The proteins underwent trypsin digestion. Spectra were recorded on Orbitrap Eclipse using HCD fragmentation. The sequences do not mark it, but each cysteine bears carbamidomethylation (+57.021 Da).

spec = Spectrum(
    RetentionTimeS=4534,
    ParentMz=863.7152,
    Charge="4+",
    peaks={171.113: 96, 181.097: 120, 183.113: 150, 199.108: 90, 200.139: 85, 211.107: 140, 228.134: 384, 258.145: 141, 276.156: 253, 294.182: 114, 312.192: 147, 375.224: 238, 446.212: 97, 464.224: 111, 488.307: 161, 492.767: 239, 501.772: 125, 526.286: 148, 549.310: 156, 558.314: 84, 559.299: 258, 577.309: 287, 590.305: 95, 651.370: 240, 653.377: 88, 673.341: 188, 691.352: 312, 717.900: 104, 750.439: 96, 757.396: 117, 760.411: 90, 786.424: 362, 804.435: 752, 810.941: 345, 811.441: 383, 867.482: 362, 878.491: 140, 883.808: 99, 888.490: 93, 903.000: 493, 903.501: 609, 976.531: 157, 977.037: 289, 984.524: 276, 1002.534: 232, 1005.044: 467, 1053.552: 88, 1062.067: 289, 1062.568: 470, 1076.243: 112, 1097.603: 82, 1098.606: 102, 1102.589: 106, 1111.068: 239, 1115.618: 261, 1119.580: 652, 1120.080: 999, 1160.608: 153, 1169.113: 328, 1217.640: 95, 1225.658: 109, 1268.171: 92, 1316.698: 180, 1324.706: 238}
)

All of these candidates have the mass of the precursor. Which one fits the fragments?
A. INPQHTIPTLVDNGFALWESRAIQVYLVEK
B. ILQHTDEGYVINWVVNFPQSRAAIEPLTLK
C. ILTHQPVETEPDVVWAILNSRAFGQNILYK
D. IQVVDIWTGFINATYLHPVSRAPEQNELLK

Option A, INPQHTIPTLVDNGFALWESRAIQVYLVEK. Series b and y, matched ions: 27 for A, 1 for B, 2 for C and 2 for D.

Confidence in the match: confident
What each peak is:
- int. PT-CO, 171.113
- int. PT-H2O, 181.097
- int. PT, 199.108
- a2, 200.139
- b2-NH3, 211.107
- b2, 228.134
- y2-H2O, 258.145
- y2, 276.156
- int. TIP-H2O, 294.182
- int. TIP, 312.192
- y3, 375.224
- int. PQHT, 464.224
- y4, 488.307
- b9-H2O++, 492.767
- b9++, 501.772
- int. PTLVD, 526.286
- b10-H2O++, 549.310
- b10++, 558.314
- int. PQHTI, 577.309
- b5, 590.305
- y5, 651.370
- y11++, 653.377
- b6-H2O, 673.341
- b6, 691.352
- y12++, 717.900
- y6, 750.439
- b7-H2O, 786.424
- b7, 804.435
- y13++, 810.941
- y13++ M+1, 811.441
- y14++, 867.482
- y7, 878.491
- y15++, 903.000
- y15++ M+1, 903.501
- y16++, 976.531
- y16++ M+1, 977.037
- b9-H2O, 984.524
- b9, 1002.534
- y17++, 1005.044
- y18-NH3++, 1053.552
- y18++, 1062.067
- y18++ M+1, 1062.568
- b10-H2O, 1097.603
- b10-H2O M+1, 1098.606
- b29+++, 1102.589
- y19-NH3++, 1111.068
- b10, 1115.618
- y19++, 1119.580
- y19++ M+1, 1120.080
- y20-NH3++, 1160.608
- y20++, 1169.113
- y21++, 1225.658
- y23++, 1324.706